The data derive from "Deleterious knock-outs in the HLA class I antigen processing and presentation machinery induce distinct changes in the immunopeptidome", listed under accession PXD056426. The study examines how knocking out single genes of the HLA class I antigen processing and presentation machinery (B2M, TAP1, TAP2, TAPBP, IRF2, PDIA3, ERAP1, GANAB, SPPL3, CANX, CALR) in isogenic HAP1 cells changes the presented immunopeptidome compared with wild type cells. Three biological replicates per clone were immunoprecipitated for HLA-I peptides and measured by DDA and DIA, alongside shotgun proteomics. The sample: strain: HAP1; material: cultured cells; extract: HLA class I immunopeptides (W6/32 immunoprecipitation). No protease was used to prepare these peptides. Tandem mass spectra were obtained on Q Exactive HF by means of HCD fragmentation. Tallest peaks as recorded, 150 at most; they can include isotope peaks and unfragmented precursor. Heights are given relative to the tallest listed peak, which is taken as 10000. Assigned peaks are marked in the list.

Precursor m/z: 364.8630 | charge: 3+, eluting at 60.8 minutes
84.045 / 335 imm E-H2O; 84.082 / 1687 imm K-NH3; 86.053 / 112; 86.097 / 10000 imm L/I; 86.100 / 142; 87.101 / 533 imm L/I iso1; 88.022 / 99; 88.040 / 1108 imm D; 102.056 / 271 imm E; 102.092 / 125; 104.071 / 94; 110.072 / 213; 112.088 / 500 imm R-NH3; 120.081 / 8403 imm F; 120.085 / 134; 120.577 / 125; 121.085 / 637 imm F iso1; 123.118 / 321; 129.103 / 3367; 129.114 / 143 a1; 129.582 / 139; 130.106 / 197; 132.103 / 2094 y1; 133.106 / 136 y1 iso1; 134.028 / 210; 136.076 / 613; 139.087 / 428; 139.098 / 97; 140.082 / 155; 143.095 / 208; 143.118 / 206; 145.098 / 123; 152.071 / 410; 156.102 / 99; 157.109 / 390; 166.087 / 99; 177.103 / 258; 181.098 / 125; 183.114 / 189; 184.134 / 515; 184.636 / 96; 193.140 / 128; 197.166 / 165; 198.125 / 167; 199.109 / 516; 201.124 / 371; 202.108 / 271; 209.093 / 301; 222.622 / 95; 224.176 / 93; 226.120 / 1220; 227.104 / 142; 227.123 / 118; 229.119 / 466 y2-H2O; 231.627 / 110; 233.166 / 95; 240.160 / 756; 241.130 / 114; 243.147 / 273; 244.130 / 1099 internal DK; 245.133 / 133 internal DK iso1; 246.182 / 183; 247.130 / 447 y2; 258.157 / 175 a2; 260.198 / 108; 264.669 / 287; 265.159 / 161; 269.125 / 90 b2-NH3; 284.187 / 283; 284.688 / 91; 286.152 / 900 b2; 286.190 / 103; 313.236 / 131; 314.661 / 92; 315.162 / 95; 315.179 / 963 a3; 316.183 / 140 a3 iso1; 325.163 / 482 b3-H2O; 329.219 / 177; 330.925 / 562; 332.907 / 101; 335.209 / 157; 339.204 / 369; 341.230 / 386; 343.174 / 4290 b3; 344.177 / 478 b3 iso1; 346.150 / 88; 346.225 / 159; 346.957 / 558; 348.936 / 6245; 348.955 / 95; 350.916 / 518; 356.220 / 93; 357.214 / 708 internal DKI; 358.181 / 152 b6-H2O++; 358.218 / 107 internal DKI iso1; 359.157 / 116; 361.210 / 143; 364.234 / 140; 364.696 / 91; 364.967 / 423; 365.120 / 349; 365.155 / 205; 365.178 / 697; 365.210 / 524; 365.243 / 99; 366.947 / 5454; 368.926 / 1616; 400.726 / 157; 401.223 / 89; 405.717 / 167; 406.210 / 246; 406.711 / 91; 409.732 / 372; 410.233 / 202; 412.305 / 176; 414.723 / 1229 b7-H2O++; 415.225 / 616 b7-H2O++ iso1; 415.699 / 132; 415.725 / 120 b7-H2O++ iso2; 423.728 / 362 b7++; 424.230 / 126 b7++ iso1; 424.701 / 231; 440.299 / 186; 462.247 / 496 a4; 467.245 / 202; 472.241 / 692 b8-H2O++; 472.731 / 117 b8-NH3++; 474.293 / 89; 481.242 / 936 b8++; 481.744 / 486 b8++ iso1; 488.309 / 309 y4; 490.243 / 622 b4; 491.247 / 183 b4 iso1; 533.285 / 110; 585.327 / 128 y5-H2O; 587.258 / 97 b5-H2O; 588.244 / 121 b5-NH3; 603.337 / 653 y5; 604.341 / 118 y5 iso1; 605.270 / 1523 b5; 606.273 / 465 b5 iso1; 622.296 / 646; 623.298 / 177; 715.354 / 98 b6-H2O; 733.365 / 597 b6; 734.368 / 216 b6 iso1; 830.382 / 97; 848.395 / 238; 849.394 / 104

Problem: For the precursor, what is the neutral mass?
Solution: Neutral mass = 3 × (m/z − 1.00728) = 1091.567 Da.

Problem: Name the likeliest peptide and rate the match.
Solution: REGFDKIDL, probability 0.99

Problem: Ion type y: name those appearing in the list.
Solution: y1, y2, y4 and y5.